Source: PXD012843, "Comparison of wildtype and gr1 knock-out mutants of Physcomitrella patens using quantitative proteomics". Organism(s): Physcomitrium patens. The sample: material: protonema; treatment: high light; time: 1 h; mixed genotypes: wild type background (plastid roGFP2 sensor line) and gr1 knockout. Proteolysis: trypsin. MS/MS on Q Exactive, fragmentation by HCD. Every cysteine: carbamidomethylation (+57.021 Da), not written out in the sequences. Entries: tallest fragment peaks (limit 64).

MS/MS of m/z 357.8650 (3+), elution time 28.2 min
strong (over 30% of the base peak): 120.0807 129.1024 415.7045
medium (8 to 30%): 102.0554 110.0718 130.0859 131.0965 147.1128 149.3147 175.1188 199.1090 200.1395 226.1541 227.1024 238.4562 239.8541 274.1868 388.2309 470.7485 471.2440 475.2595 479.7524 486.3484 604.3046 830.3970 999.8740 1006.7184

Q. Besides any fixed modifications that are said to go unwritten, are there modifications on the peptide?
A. Modifications to report: none.

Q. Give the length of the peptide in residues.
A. It has 9 residues.

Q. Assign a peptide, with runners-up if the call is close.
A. IKPEESNVR
Certainty: very high

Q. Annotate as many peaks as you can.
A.
mz,ion
102.0554,Imm-E
175.1188,y1
274.1868,y2
388.2309,y3
415.7045,y7++
470.7485,y8-H2O++
471.2440,y8-NH3++
475.2595,y4
479.7524,y8++
604.3046,y5
830.3970,y7